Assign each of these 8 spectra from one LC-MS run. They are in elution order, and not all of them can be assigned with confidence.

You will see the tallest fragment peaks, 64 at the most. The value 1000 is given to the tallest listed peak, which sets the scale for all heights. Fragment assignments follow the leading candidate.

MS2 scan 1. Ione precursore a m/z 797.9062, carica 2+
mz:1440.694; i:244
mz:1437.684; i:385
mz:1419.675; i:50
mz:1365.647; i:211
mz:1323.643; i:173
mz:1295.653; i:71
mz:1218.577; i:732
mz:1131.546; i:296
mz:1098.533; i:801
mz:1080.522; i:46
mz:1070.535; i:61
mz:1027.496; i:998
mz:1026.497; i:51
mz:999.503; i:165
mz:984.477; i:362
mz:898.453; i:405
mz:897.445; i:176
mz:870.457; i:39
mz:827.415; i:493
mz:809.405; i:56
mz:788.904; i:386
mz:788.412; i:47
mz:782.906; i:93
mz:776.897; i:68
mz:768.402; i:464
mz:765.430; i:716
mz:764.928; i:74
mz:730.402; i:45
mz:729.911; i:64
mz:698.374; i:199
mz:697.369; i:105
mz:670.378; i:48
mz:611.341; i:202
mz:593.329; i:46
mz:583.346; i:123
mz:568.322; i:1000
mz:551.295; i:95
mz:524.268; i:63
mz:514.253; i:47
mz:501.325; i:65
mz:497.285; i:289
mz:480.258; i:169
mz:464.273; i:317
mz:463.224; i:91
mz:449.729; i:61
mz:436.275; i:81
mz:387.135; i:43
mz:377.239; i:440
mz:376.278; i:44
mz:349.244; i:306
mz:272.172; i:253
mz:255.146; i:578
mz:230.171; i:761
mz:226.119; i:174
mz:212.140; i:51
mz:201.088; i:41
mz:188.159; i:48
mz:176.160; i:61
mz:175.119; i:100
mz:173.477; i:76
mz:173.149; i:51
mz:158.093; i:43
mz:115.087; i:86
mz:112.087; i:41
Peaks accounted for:
- R-NH3 immonium, 112.087
- y1-NH3+, 158.093
- y1+, 175.119
- internal EA, 201.088
- internal PQ, 226.119
- cleaved tag, 230.171
- y2-NH3+, 255.146
- y2+, 272.172
- a1+, 349.244
- b1+, 377.239
- a2+, 436.275
- b2+, 464.273
- y4-NH3+, 480.258
- y4+, 497.285
- y5-NH3+, 551.295
- y5+, 568.322
- a3+, 583.346
- b3-H2O+, 593.329
- b3+, 611.341
- a4+, 670.378
- y6+, 697.369
- b4+, 698.374
- y7+, 768.402
- precursor-H2O++, 788.904
- b5-H2O+, 809.405
- b5+, 827.415
- a6+, 870.457
- y8+, 897.445
- b6+, 898.453
- y9+, 984.477
- a7+, 999.503
- b7+, 1027.496
- a8+, 1070.535
- b8-H2O+, 1080.522
- b8+, 1098.533
- y10+, 1131.546
- y11+, 1218.577
- a10+, 1295.653
- b10+, 1323.643
Proposed sequence: [TMT6plex]-FSFSEAEAPQPR (99%)

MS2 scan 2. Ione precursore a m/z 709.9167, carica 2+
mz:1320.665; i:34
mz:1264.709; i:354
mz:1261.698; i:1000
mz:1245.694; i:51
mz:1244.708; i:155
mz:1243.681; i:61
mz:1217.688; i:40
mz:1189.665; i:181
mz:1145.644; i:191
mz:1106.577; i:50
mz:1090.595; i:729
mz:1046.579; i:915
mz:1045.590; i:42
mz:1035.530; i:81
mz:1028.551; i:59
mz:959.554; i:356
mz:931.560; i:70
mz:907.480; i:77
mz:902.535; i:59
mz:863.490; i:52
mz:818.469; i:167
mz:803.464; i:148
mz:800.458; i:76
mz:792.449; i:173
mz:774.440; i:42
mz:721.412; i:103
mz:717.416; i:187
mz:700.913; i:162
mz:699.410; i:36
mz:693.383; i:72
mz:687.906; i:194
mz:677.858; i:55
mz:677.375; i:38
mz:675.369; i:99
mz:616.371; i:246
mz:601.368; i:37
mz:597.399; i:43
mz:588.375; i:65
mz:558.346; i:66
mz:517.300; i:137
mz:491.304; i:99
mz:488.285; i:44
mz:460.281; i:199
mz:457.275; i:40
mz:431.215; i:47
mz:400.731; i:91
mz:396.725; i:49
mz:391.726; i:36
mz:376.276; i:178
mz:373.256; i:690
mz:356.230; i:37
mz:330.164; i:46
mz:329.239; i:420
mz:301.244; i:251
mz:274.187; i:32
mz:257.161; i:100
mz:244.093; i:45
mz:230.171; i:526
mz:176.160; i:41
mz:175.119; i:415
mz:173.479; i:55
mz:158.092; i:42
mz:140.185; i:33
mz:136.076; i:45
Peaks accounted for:
- y1-NH3+, 158.092
- y1+, 175.119
- cleaved tag, 230.171
- y2-NH3+, 257.161
- y2+, 274.187
- a1+, 301.244
- b1+, 329.239
- internal TLD, 330.164
- y3-NH3+, 356.230
- y3+, 373.256
- internal TTLD, 431.215
- b2+, 460.281
- y4+, 488.285
- b3+, 517.300
- a4+, 588.375
- y5+, 601.368
- b4+, 616.371
- b5-H2O+, 699.410
- precursor-H2O++, 700.913
- b5+, 717.416
- b6-H2O+, 800.458
- y7+, 803.464
- b6+, 818.469
- y8+, 902.535
- b7+, 931.560
- y9+, 959.554
- b8+, 1046.579
- y10+, 1090.595
- b9+, 1145.644
- b10+, 1244.708
Proposed sequence: [TMT6plex]-VMGVTTLDVVR (99%)

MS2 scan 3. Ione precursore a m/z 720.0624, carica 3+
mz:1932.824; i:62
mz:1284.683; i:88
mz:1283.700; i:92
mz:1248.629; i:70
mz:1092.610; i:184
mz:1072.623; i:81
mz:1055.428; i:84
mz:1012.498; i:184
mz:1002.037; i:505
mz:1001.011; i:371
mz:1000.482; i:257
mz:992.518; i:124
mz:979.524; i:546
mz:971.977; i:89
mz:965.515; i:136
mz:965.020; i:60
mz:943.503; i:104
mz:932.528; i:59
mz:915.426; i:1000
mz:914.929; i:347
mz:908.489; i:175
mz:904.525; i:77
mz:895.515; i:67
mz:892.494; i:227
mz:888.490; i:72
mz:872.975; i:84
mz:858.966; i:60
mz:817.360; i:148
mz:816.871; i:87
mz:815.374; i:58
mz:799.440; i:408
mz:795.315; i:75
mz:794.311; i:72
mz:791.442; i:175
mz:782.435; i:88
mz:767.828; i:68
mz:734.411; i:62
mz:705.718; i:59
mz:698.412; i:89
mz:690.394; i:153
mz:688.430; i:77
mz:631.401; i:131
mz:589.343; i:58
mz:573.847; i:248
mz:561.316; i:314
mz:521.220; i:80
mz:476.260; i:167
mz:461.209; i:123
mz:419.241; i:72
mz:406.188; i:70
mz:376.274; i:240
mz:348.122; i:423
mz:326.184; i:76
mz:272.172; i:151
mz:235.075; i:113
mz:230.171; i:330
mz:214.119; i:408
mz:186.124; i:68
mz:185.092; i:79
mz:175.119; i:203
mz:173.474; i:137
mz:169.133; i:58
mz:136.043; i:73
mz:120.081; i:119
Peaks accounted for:
- F immonium, 120.081
- y1+, 175.119
- cleaved tag, 230.171
- y3-NH3+, 326.184
- y5+, 561.316
- y8++, 573.847
- b5+, 734.411
- b10++, 799.440
- b11++, 872.975
- b12++, 908.489
- b7+, 1012.498
Proposed sequence: [TMT6plex]-GAQTFYDK[TMT6plex]LDFAPAR (90%)

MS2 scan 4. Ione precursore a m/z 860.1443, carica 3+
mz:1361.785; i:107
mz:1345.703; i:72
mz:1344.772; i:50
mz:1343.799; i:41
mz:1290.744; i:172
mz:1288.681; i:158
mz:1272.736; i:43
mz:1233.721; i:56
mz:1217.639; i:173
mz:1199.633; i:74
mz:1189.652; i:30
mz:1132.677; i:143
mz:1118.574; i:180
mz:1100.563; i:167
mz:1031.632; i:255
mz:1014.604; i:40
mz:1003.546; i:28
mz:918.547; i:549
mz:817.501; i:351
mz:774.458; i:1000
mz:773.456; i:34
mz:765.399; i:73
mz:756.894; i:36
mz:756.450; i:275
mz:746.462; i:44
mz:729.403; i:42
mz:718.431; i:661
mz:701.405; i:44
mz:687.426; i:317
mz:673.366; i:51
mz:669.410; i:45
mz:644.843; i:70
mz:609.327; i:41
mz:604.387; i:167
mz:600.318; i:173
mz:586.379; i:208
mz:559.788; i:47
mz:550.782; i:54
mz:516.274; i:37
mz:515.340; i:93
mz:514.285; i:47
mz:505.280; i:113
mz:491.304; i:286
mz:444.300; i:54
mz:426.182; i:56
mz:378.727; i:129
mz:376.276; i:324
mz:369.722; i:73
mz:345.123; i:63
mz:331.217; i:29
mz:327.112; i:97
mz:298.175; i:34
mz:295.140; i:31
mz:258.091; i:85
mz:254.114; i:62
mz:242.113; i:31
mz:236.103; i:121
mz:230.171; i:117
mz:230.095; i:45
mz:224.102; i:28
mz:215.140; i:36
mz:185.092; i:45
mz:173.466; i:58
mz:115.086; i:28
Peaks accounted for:
- internal SP, 185.092
- internal TL, 215.140
- internal PC[Carbamidomethyl]-CO, 230.095
- cleaved tag, 230.171
- internal PC[Carbamidomethyl], 258.091
- internal SPC[Carbamidomethyl]-H2O, 327.112
- b1+, 331.217
- internal SPC[Carbamidomethyl], 345.123
- y1+, 376.276
- b2+, 444.300
- y2+, 491.304
- b3+, 515.340
- b4+, 586.379
- y3+, 604.387
- b5-H2O+, 669.410
- b5+, 687.426
- y4-NH3+, 701.405
- y4+, 718.431
- a6+, 746.462
- b6-H2O+, 756.450
- b6+, 774.458
- y5+, 817.501
- y6+, 918.547
- y7-NH3+, 1014.604
- y7+, 1031.632
- b9-H2O+, 1100.563
- b9+, 1118.574
- y8+, 1132.677
- a10+, 1189.652
- b10-H2O+, 1199.633
- b10+, 1217.639
- y9+, 1233.721
- y10-H2O+, 1272.736
- b11+, 1288.681
- y10+, 1290.744
- b12+, 1345.703
- y11+, 1361.785
Proposed sequence: [TMT6plex]-TLAATSPC[Carbamidomethyl]SVAGTTLTVNLDK[TMT6plex] (99%)

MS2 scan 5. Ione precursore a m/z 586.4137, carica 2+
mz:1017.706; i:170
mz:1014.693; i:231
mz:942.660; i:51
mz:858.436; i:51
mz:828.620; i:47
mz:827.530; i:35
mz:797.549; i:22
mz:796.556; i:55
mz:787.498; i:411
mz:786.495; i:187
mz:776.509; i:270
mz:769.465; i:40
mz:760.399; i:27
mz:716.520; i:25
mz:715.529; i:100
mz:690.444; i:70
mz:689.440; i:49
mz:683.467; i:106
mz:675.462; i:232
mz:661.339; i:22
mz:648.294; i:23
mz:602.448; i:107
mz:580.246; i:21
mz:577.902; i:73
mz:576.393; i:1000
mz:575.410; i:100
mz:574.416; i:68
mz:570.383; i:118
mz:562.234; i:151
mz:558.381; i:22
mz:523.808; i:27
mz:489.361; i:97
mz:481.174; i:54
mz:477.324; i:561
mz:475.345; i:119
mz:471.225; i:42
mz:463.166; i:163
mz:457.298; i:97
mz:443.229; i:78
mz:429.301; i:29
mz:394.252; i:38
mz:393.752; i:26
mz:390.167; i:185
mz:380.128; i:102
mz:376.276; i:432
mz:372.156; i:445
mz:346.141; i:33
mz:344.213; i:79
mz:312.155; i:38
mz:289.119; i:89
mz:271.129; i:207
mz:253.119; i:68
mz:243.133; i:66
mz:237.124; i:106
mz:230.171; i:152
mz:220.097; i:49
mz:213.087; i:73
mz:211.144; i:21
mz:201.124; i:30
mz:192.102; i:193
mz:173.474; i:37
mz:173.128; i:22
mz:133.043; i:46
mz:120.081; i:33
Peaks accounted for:
- cleaved tag, 230.171
- y1+, 376.276
- y2+, 489.361
- b4+, 570.383
- precursor-NH3++, 577.902
- y3+, 602.448
- b5+, 683.467
- b6+, 796.556
Proposed sequence: [TMT6plex]-LGAVLLK[TMT6plex] (40%) or [TMT6plex]-VALGILK[TMT6plex] (20%) or [TMT6plex]-GLVALIK[TMT6plex] (20%)

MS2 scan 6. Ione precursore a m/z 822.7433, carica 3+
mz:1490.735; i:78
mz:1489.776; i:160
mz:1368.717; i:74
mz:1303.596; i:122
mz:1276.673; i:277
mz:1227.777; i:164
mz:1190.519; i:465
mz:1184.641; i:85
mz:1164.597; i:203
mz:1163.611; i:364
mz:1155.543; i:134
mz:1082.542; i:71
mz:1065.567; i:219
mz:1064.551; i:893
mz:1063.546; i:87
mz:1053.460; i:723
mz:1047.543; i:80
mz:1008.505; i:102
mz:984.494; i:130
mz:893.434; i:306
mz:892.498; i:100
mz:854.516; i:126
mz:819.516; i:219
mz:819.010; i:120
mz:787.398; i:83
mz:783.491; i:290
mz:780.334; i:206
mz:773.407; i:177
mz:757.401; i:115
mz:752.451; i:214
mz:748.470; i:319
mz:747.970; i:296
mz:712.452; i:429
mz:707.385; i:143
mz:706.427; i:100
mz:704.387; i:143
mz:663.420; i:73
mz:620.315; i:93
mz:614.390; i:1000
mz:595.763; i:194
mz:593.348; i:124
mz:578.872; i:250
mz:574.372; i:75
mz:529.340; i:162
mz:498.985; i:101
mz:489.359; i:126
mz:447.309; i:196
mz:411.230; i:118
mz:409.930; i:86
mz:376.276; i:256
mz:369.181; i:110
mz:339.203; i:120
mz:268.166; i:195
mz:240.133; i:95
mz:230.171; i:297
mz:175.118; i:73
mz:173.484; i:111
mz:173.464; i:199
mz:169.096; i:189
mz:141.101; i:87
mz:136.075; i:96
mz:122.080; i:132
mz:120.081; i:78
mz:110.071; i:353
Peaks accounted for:
- H immonium, 110.071
- F immonium, 120.081
- Y immonium, 136.075
- y1+, 175.118
- cleaved tag, 230.171
- y3-NH3+, 369.181
- b3+, 593.348
- y9++, 595.763
- y5+, 620.315
- b4+, 706.427
- b11++, 707.385
- y6+, 780.334
- b12++, 787.398
- b6+, 892.498
- y7+, 893.434
- y8+, 1053.460
- b8+, 1064.551
- b9+, 1163.611
- y9+, 1190.519
- y10+, 1303.596
Proposed sequence: [TMT6plex]-LYSLDAGDVIHC[Carbamidomethyl]LC[Carbamidomethyl]FSPNR (99%)

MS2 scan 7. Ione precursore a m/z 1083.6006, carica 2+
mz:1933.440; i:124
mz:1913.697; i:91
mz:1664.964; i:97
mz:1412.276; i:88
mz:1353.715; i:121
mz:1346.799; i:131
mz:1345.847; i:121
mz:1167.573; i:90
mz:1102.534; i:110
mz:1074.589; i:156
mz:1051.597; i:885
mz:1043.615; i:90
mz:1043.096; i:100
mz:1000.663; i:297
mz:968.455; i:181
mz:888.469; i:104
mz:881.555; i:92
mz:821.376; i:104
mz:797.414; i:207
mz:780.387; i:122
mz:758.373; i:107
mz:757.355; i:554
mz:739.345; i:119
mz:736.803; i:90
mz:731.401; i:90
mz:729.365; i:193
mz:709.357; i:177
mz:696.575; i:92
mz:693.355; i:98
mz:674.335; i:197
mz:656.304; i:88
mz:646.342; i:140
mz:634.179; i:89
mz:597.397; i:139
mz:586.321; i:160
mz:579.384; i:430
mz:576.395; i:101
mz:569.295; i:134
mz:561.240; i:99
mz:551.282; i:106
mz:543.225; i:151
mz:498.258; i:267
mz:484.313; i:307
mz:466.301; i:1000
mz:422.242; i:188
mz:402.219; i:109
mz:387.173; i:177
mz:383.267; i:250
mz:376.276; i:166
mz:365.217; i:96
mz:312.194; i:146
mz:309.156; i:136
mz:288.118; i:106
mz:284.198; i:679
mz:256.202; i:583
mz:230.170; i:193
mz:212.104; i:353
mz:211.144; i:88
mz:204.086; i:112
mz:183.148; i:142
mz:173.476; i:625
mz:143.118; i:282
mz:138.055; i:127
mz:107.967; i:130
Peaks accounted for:
- cleaved tag, 230.170
- y1+, 376.276
- b2+, 402.219
- y3+, 576.395
- a5+, 646.342
- b5+, 674.335
- b6+, 821.376
- y7+, 1000.663
- precursor-H2O++, 1074.589
- y10+, 1345.847
Proposed sequence: [TMT6plex]-GDSANM[Oxidation]PTFPILTSLK[TMT6plex] (90%)

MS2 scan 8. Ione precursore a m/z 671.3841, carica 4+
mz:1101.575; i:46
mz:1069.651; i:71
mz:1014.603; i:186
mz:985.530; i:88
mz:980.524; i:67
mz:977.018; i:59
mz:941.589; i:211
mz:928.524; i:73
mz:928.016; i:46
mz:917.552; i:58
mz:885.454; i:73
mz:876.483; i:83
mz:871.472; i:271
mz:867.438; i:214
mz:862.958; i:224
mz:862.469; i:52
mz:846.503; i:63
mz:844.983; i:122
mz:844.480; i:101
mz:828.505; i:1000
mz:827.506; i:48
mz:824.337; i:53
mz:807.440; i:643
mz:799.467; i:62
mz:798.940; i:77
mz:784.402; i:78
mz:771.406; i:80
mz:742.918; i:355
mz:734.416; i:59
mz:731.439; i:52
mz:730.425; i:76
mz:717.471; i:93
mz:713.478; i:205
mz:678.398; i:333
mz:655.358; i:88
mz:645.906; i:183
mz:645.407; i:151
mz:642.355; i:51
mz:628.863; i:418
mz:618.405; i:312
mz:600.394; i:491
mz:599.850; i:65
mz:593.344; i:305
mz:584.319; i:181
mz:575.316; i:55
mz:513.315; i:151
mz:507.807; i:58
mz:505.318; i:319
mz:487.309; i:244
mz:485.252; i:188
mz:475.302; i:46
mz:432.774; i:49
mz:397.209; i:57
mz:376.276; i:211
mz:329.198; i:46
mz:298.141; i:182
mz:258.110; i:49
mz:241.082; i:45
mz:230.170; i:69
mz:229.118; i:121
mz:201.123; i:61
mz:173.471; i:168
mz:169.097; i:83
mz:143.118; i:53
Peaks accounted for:
- internal LD-CO, 201.123
- internal LD, 229.118
- cleaved tag, 230.170
- internal QE, 258.110
- b3+, 487.309
- y4+, 513.315
- y8++, 593.344
- b4+, 600.394
- y9++, 628.863
- y5+, 642.355
- y10++, 678.398
- b5+, 713.478
- y11++, 742.918
- y6+, 771.406
- y12++, 807.440
- b6+, 828.505
- y13-H2O++, 862.469
- y13-NH3++, 862.958
- y13++, 871.472
- y14++, 928.016
- y14++ 13C, 928.524
- b7+, 941.589
- y15-NH3++, 977.018
- y15++, 985.530
- b8+, 1069.651
Proposed sequence: [TMT6plex]-SGLLLDLQEEVAGK[TMT6plex]EEPQLR (99%)

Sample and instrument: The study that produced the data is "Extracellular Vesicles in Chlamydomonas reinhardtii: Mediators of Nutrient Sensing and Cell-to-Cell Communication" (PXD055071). The sample under study is from Chlamydomonas reinhardtii. The proteins underwent trypsin digestion. The instrument was Orbitrap Fusion, and the fragmentation method was HCD.